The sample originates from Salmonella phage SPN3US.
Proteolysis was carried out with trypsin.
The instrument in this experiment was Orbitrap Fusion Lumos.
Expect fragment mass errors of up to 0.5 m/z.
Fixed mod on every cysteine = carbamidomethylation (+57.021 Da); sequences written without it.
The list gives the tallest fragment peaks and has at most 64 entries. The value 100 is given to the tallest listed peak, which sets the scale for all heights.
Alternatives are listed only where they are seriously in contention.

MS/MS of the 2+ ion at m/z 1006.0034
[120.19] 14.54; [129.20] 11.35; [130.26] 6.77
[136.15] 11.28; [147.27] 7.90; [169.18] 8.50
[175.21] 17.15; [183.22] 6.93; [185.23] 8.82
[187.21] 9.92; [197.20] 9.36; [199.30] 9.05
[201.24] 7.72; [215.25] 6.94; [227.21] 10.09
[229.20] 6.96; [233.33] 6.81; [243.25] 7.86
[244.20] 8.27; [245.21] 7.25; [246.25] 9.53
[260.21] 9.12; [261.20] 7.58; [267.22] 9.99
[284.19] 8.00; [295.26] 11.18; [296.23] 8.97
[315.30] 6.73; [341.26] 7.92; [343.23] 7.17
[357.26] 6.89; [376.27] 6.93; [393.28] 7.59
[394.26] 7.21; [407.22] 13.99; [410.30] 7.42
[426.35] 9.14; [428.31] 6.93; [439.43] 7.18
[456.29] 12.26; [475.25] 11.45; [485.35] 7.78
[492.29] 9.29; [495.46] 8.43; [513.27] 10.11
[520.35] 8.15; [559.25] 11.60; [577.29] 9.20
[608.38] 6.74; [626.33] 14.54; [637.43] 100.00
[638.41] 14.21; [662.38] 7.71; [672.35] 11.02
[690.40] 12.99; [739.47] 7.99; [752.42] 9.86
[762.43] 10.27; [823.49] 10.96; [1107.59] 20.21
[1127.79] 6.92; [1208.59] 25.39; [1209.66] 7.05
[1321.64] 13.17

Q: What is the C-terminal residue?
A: Arginine (R)

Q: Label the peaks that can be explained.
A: [(175.21, "y1"), (246.25, "y2"), (393.28, "y3"), (637.43, "y5"), (752.42, "y6"), (823.49, "y7"), (1107.59, "y10"), (1208.59, "y11"), (1321.64, "y12"), (260.21, "b3"), (407.22, "b4"), (520.35, "b5"), (577.29, "b6"), (690.40, "b7"), (229.20, "y2-NH3"), (376.27, "y3-NH3"), (559.25, "b6-H2O"), (672.35, "b7-H2O"), (492.29, "a5"), (662.38, "a7"), (120.19, "F immonium"), (638.41, "y5 13C"), (1209.66, "y11 13C")]

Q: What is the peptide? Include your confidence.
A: SGDM(ox)LGLLTGNLADPFFAR [almost certain, 99%]

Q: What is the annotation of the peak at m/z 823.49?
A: The ion at m/z 823.49 is y7, corresponding to the last 7 residues (ADPFFAR), charge 1+.

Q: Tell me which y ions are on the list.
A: y1, y2, y3, y5, y6, y7, y10, y11 and y12.

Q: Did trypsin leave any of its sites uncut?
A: It has none.

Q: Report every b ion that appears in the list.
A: b3, b4, b5, b6 and b7.